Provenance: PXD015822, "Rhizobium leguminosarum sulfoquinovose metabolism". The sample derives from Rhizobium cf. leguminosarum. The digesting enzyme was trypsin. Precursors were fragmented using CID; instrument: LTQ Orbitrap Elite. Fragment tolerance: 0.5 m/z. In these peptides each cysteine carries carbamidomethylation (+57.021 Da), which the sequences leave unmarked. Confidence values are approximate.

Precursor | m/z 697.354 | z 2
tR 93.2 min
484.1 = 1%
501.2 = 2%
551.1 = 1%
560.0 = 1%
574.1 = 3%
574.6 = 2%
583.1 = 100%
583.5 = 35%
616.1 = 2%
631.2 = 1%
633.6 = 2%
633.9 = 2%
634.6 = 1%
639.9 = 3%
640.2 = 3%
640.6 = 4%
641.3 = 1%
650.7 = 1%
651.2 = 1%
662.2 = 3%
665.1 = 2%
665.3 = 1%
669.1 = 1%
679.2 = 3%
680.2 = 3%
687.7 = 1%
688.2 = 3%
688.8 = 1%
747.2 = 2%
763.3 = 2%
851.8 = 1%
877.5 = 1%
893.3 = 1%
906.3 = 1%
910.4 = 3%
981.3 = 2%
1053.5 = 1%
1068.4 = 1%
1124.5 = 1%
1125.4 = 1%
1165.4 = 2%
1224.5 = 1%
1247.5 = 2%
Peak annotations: 910.4 y7; 981.3 y8; 1165.4 y10; 583.1 y10(2+); 640.6 y11(2+); 574.1 y10-18(2+); 688.2 p-18(2+)
Proposed peptides:
  LDPSAM(ox)FDIQIK (99%)
Formula: C62H100N14O20S
Calculated monoisotopic mass: 1392.6959 Da
Matched intensity: 56%
Cleavages seen: 4 of 11
Precursor neutral mass: 1392.693 Da